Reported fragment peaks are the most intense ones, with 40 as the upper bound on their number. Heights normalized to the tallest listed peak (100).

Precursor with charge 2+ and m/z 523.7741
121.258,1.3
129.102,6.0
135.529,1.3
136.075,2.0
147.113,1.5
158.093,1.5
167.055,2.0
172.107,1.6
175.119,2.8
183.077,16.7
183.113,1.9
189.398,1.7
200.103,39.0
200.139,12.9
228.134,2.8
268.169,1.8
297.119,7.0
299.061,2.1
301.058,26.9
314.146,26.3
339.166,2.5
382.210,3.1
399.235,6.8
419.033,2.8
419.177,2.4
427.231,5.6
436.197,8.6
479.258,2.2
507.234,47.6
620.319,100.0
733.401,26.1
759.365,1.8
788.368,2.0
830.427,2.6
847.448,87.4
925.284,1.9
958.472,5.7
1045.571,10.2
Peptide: AQNIIATC(+57.02)R 0.99
PTMs: carbamidomethylation on C8
Formula: C42H75N15O14S
Theoretical neutral mass: 1045.5339 Da
Error: -0.2 ppm
Intensity explained: 84%
Protein: Uncharacterized protein LOC113504571 (LOC113504571, A0A7E5WPP9)
Organism: Trichoplusia ni
Residues whose order the peaks leave open: A1-Q2, T7-C8
Annotation: 175.119 [y1], 436.197 [y3], 507.234 [y4], 620.319 [y5], 733.401 [y6], 847.448 [y7], 200.103 [b2], 314.146 [b3], 427.231 [b4], 158.093 [y1-NH3], 830.427 [y7-NH3], 958.472 [y8-NH3], 183.077 [b2-NH3], 297.119 [b3-NH3], 172.107 [a2], 399.235 [a4], 200.139 [int(NI-CO)], 228.134 [int(NI)]

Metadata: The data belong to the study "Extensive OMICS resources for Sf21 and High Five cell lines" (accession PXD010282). Organisms in this study: Spodoptera frugiperda and Trichoplusia ni. Experimental condition: strain: High Five; material: cells; extract: tryptic peptides, high pH reversed-phase prefractionated; method: MaxQuant Andromeda peak list, HCD FTMS. Proteolysis was carried out with trypsin. Processing: isotope clusters collapsed and converted to charge 1; other peaks left as measured.